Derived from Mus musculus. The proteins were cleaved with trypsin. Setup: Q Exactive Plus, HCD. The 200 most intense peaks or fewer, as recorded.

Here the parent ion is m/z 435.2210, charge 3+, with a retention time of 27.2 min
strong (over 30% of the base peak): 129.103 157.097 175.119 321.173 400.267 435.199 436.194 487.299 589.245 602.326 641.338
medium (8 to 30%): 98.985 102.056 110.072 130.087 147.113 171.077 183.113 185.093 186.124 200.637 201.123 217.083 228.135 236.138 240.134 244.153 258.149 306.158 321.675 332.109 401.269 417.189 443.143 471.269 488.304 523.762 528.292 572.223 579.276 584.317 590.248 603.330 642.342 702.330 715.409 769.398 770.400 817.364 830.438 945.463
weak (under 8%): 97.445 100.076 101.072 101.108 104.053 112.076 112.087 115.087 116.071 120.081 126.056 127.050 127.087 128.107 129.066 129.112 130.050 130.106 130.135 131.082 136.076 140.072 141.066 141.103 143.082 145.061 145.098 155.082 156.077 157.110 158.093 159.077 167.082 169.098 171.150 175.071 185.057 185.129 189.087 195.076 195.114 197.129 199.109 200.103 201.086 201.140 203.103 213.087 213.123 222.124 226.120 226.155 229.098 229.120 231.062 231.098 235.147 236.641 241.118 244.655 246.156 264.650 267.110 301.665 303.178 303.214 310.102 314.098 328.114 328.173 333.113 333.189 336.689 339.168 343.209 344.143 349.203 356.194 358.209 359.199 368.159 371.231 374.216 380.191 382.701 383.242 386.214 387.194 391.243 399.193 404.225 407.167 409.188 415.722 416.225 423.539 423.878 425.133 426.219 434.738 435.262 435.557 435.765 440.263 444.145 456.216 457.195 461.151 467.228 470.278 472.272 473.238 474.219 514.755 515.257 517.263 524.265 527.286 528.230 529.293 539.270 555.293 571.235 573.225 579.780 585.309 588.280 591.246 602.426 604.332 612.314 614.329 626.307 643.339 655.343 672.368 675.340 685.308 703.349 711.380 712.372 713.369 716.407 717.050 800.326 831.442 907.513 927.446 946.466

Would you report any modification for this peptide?
Modifications to report: none.

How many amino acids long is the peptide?
Residue count: 11.

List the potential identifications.
KETDDIDSPKR
ID confidence: firm

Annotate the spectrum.
602.326 [y5]; 487.299 [y4]; 175.119 [y1]; 157.097 [SP-CO internal]; 400.267 [y3]; 589.245 [b5]; 603.330 [y5 13C]; 572.223 [b5-NH3]; 244.153 [y4++]; 488.304 [y4 13C]; 830.438 [y7]; 332.109 [TDD internal]; 240.134 [b2-H2O]; 715.409 [y6]; 185.093 [SP internal]; 584.317 [y5-H2O]; 945.463 [y8]; 200.637 [y3++]; 102.056 [imm E]; 523.762 [y9++]; 590.248 [b5 13C]; 817.364 [b7]; 201.123 [DI-CO internal]; 217.083 [TD internal]; 579.276 [y10-H2O++]; 401.269 [y3 13C]; 702.330 [b6]; 303.214 [y2]; 213.087 [ET-H2O internal]; 112.087 [imm R-NH3]; 158.093 [y1-NH3]; 229.120 [DI internal]; 226.155 [PK internal]; 571.235 [b5-H2O]; 189.087 [TD-CO internal]; 573.225 [b5-NH3 13C]; 474.219 [b4]; 415.722 [y7++]; 203.103 [ET-CO internal]; 231.098 [ET internal]; 579.780 [y10-H2O++ 13C]; 716.407 [y6 13C]; 514.755 [y9-H2O++]; 241.118 [b2-NH3]; 946.466 [y8 13C]; 604.332 [y5 13C2]; 231.062 [DD internal]; 244.655 [y4++ 13C]; 129.112 [imm R]; 157.110 [y1-H2O]; 101.108 [a1]; 831.442 [y7 13C]; 314.098 [TDD-H2O internal]; 685.308 [b6-NH3]; 800.326 [b7-NH3]; 461.151 [ETDD internal]; 588.280 [y10++]; 457.195 [b4-NH3]; 524.265 [y9++ 13C]; 383.242 [y3-NH3]; 235.147 [y4-H2O++]; 927.446 [y8-H2O]; 358.209 [y6++]; 416.225 [y7++ 13C]; 301.665 [y5++]; 515.257 [y9-H2O++ 13C]; 167.082 [SP-H2O internal]; 344.143 [DDI internal]; 473.238 [y8++]; 591.246 [b5 13C2]; 349.203 [y6-H2O++]; 333.113 [TDD internal 13C]; 229.098 [b4-NH3++]; 201.140 [y3++ 13C]

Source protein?
LIM and calponin homology domains-containing protein 1 (Limch1, Q3UH68), residues 162 to 172.

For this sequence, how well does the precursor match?
Calculated m/z: 435.2211; error: -0.3 ppm.